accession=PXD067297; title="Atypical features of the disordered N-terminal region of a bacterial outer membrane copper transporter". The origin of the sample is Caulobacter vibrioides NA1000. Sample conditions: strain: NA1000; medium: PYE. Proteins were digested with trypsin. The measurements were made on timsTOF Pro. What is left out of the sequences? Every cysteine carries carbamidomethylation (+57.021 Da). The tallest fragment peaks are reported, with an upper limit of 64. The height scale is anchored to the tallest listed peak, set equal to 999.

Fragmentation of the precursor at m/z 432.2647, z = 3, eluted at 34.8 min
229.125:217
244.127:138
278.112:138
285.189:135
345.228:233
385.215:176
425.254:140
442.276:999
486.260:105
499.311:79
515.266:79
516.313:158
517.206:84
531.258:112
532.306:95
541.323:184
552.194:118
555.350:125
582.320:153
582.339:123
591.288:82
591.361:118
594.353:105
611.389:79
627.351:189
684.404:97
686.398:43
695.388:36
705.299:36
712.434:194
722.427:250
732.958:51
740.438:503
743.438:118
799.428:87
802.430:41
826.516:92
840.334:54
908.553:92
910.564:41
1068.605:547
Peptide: LLLRDELPVAR - 0.99
Modified residues: none; Elemental formula: C58H103N17O16; Precursor mass error: -3.5 ppm; Explained intensity: 60%; Bond coverage: 7 of 10; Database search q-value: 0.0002; Organism: Caulobacter vibrioides; Order taken from the database: L3-R4, V9-R11
Fragment ions: {"345.228": "y3", "442.276": "y4", "684.404": "y6", "799.428": "y7", "1068.605": "y9", "591.361": "y10²⁺", "611.389": "b5", "740.438": "b6", "229.125": "y2-NH3", "425.254": "y4-NH3", "582.339": "y10-H2O²⁺", "594.353": "b5-NH3", "722.427": "b6-H2O", "516.313": "b9-H2O²⁺", "712.434": "a6"}